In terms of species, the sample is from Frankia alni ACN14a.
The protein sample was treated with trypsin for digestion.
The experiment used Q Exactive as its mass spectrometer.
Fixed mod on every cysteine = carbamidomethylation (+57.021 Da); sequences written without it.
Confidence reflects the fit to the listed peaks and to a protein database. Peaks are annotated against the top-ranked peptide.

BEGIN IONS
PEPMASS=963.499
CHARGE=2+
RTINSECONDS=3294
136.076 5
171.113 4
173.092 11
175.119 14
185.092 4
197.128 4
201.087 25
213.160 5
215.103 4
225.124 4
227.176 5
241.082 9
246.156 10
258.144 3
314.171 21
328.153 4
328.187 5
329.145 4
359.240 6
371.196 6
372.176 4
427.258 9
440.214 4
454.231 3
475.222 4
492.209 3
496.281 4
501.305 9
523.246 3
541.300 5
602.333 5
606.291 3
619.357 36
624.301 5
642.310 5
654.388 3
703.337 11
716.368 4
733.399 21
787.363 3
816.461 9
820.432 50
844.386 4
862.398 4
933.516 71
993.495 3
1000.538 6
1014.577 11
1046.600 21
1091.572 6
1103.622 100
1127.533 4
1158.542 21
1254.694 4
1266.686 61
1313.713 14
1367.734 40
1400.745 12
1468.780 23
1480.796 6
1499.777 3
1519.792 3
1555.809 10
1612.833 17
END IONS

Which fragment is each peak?
mz,ion
175.119,y1 +R
246.156,y2 +A
359.240,y3 +L
619.357,y5 +PY
733.399,y6 +N
820.432,y7 +S
933.516,y8 +L
1046.600,y9 +I
1103.622,y10 +G
1266.686,y11 +Y
1367.734,y12 +T
1468.780,y13 +T
1555.809,y14 +S
1612.833,y15 +G
201.087,b2 +AE
314.171,b3 +L
371.196,b4 +G
993.495,b10
602.333,y5-NH3
716.368,y6-NH3
440.214,b5-H2O
642.310,b7-H2O
862.398,b9-H2O
173.092,a2
171.113,int. LG
227.176,int. IL
258.144,int. LGS
136.076,immonium Y

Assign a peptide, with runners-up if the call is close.
AELGSTTYGILSNPYLAR
Reliability: secure
Probable co-eluting peptide: VDVLVSPTTPTPAFPLGSK (2+), giving b2 215.103, b4 427.258, y5 501.305, y8 816.461, y13 1313.713, y14 1400.745